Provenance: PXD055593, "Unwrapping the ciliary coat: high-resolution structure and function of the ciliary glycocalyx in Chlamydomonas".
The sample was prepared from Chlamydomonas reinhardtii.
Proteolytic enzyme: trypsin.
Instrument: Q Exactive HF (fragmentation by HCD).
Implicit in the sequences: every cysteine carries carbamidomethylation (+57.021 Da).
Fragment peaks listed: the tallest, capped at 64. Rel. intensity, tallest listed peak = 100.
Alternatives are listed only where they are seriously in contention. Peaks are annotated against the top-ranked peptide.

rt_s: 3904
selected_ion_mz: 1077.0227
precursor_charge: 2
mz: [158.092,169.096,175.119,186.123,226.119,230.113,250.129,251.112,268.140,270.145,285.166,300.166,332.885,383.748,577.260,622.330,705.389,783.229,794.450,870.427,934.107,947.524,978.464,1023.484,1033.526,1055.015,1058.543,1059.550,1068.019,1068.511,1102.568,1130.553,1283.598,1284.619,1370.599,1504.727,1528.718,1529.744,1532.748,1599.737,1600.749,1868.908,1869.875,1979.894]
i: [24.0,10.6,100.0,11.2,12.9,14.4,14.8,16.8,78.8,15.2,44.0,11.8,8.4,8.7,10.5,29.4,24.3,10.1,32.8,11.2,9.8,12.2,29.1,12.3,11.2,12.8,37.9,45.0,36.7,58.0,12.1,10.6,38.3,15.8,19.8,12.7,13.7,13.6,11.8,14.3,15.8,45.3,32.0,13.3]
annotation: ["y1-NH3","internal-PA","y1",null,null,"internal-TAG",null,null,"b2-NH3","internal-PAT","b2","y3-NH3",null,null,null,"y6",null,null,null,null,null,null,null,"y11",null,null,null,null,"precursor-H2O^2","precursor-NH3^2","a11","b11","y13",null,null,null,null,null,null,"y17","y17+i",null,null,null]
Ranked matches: {"QRPATAGTSPYGGSAEAYAAAR": "highly likely, 90%"}
Theoretical neutral mass: 2152.0297 Da
Error: +0.5 ppm
Intensity explained: 51%
Protein match: Uncharacterized protein (CHLRE_08g375050v5, A8IZF3)
Position in protein: 207-228